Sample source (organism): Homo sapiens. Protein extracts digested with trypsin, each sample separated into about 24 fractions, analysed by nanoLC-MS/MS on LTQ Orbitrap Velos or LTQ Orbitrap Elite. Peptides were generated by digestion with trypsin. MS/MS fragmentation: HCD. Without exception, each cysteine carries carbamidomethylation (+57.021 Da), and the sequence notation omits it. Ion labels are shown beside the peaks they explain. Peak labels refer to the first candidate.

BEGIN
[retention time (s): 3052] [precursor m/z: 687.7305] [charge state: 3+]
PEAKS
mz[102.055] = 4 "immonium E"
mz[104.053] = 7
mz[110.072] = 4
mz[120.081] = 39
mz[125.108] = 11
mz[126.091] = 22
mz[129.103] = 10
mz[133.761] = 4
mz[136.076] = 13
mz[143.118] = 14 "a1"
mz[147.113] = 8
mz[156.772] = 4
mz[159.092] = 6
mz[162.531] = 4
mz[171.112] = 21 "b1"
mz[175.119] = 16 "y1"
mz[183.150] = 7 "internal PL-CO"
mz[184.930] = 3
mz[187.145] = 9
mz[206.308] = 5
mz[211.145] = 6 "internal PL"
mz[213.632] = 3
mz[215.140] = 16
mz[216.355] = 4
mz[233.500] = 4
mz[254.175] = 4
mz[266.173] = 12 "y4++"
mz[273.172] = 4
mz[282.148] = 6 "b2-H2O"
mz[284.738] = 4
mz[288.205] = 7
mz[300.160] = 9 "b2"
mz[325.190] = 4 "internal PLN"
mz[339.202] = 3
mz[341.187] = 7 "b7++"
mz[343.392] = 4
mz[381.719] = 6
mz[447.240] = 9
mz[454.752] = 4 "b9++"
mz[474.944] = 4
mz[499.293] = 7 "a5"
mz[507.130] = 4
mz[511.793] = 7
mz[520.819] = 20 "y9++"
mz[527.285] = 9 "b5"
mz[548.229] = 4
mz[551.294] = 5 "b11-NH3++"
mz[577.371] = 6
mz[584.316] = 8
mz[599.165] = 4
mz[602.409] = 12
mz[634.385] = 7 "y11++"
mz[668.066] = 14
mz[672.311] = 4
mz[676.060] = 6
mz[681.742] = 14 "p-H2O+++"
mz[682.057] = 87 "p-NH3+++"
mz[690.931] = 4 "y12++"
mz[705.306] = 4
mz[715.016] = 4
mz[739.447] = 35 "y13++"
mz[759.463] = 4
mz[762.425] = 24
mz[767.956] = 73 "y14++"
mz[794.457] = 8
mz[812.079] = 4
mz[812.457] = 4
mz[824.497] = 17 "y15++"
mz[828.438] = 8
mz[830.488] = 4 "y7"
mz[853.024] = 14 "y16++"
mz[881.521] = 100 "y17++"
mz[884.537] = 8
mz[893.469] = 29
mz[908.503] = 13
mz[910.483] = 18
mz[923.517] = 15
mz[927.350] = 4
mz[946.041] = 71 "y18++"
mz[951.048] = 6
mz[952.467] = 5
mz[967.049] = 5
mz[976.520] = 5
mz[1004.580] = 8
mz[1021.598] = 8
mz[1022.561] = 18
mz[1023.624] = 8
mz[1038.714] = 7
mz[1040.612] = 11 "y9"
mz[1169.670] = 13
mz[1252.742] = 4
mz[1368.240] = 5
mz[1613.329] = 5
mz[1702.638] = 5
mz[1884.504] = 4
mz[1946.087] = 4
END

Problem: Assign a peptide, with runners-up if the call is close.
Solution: [+42.0106]-KEGGLGPLNIPLLADVTRR, near certain, 99%